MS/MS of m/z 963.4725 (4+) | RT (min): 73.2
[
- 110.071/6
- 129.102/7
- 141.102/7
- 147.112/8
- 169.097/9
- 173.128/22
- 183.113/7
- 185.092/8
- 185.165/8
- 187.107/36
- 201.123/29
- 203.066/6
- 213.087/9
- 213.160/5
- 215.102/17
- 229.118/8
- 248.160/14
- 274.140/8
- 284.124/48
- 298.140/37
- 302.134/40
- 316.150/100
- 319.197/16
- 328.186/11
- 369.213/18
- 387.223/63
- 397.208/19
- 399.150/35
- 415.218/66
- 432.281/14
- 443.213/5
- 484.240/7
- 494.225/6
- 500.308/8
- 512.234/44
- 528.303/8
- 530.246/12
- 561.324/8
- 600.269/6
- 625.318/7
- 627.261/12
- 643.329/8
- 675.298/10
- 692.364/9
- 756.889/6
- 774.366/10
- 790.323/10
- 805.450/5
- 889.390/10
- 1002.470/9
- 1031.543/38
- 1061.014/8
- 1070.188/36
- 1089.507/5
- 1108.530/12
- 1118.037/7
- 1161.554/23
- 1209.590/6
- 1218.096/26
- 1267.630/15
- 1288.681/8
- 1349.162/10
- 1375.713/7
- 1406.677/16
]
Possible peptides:
1. ISDVIDPADIDYVISNHVEQDHSGSLPEIMEIATK: 99%
Modifications: none; Formula: C167H264N42O60S; Backbone bonds with an ion: 23 of 34; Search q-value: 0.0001; Order not fixed by the main ion series: I1-S2, P7-I10, H17-D21, G24-L26, P27-E28
What each peak is: y1 = 147.112, y2 = 248.160, y3 = 319.197, y4 = 432.281, y5 = 561.324, y6 = 692.364, y7 = 805.450, y9 = 1031.543, y12 = 1288.681, y13 = 1375.713, y14++ = 756.889, y19++ = 1061.014, y20++ = 1118.037, y21++ = 1161.554, y22++ = 1218.096, y23++ = 1267.630, y24++ = 1349.162, y25++ = 1406.677, y29+++ = 1070.188, y30+++ = 1108.530, b2 = 201.123, b3 = 316.150, b4 = 415.218, b5 = 528.303, b6 = 643.329, y1-H2O = 129.102, y22-NH3++ = 1209.590, b2-H2O = 183.113, b3-H2O = 298.140, b4-H2O = 397.208, b6-H2O = 625.318, a2 = 173.128, a4 = 387.223, a5 = 500.308, int PA-CO = 141.102, int PA = 169.097, int DP-CO = 185.092, int VI-CO = 185.165, int DV-CO = 187.107, int SD = 203.066, int DP = 213.087, int VI = 213.160, int DV = 215.102, int ID = 229.118, int DPA = 284.124, int SDV = 302.134, int DVI = 328.186, int DPAD = 399.150, int DVID = 443.213, int PADID = 512.234, int PEIME = 600.269, int PADIDY = 675.298, Imm-H = 110.071

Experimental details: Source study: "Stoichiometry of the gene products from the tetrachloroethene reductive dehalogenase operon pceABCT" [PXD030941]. The sample originates from Dehalobacter restrictus. Enzymatic digestion was performed using trypsin. Setup: Orbitrap Exploris 480, HCD.